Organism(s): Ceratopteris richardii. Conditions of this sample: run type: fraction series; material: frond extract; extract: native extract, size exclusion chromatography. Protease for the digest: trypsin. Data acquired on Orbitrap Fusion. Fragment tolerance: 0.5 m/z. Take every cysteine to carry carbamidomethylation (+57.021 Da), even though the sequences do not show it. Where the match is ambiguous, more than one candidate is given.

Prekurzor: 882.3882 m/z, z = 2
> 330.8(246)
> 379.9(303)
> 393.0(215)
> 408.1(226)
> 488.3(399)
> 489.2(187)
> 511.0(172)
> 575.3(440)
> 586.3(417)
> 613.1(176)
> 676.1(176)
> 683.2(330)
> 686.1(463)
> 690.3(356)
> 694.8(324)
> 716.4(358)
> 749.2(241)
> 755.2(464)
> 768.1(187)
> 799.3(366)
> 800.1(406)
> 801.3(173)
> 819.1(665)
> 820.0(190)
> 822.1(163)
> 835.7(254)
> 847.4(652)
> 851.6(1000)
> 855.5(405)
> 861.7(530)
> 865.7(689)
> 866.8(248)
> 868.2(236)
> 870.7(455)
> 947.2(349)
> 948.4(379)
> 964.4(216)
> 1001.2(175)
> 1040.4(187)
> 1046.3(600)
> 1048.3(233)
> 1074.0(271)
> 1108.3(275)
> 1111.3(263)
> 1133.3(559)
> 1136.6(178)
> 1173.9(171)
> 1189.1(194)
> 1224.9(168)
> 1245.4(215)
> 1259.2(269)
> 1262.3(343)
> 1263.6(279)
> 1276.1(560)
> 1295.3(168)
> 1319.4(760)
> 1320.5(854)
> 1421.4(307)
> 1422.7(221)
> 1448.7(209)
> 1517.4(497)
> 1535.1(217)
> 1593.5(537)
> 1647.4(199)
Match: TQNTGESVQEDSPTDR (confidence 99%)
Modifications: none
Chemical formula: C68H110N22O33
Precursor error: +0.7 ppm
Organism: Ceratopteris richardii
Residues whose order the peaks leave open: T1-Q2, N3-T4, P13-R16
Peak annotations: 488.3 is y4+ | 575.3 is y5+ | 613.1 is b6-H2O+ | 690.3 is y6+ | 768.1 is y14++ | 799.3 is b8-H2O+ | 819.1 is y7+ | 820.0 is y7+ M+1 | 947.2 is y8+ | 1046.3 is y9+ | 1133.3 is y10+ | 1189.1 is b11+ | 1245.4 is y11-NH3+ | 1262.3 is y11+ | 1319.4 is y12+